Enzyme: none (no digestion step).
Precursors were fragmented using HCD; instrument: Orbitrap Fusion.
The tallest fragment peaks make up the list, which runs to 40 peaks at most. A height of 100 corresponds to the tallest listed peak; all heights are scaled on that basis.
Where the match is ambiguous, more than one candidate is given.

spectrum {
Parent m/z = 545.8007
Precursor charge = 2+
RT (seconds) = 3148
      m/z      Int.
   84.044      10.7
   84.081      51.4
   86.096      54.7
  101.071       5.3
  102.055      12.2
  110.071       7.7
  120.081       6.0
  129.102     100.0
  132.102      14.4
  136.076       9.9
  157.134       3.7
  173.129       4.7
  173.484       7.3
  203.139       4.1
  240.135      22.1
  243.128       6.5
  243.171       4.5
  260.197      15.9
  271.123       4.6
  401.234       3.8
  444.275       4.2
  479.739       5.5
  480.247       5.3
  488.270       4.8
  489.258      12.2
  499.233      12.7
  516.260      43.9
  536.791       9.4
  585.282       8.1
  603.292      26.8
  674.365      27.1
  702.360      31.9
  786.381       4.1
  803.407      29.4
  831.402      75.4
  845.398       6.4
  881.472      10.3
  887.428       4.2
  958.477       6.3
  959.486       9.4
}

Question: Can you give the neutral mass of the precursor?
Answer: It is 1089.587 Da, since (m/z − 1.00728) × 2 gives that value.

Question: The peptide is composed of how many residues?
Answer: A total of 9 residues.

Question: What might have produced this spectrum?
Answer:
  RMLDSVEKL	99%

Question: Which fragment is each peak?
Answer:
132.102  y1
260.197  y2
401.234  b3
516.260  b4
603.292  b5
702.360  b6
831.402  b7
243.171  y2-NH3
271.123  b2-NH3
499.233  b4-NH3
585.282  b5-H2O
674.365  a6
803.407  a7
536.791  parent-H2O++
84.044  immonium E-H2O
84.081  immonium K-NH3
86.096  immonium L/I
102.055  immonium E

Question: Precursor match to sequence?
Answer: The m/z should be 545.7999 in theory, so the error is +1.5 ppm.